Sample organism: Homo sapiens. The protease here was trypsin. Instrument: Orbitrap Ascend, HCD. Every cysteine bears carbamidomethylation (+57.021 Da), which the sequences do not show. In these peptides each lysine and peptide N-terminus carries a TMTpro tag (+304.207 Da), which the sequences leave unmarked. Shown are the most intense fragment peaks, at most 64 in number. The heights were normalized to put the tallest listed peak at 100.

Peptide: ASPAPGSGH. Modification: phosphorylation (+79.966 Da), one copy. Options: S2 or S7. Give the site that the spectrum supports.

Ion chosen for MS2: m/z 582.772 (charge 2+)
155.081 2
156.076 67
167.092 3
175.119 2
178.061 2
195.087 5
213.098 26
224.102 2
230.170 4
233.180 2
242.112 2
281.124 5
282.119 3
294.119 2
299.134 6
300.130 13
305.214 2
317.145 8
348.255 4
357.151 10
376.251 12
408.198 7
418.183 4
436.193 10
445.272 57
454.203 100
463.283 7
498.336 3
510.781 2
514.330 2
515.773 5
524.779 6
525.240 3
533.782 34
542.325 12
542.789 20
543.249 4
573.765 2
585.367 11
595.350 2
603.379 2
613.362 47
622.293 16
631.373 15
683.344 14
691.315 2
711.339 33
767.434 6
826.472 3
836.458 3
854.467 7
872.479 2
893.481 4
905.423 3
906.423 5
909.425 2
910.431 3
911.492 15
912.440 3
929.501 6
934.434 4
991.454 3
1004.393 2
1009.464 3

For y5 at 454.203, y7 at 622.293 and b4 at 711.339, S2 gives a match and placement on S7 gives none. The site is S2, and the peptide is written AS(+79.97)PAPGSGH.

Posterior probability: 99%
What each peak is: [(155.081, "internal-PG"), (156.076, "y1"), (195.087, "y2-H2O"), (213.098, "y2"), (224.102, "internal-PGS-H2O"), (242.112, "internal-PGS"), (282.119, "y3-H2O"), (299.134, "internal-PGSG"), (300.130, "y3"), (305.214, "tag ion"), (348.255, "a1"), (357.151, "y4"), (376.251, "b1"), (436.193, "y5-H2O"), (445.272, "b2-H3PO4"), (454.203, "y5"), (525.240, "y6"), (533.782, "p-H3PO4 2+"), (542.325, "b3-H3PO4"), (543.249, "b2"), (573.765, "p-H2O 2+"), (613.362, "b4-H3PO4"), (622.293, "y7"), (683.344, "a4"), (691.315, "y8-H3PO4"), (711.339, "b4"), (767.434, "b6-H3PO4"), (854.467, "b7-H3PO4"), (911.492, "b8-H3PO4"), (934.434, "b7-H2O"), (991.454, "b8-H2O"), (1009.464, "b8")]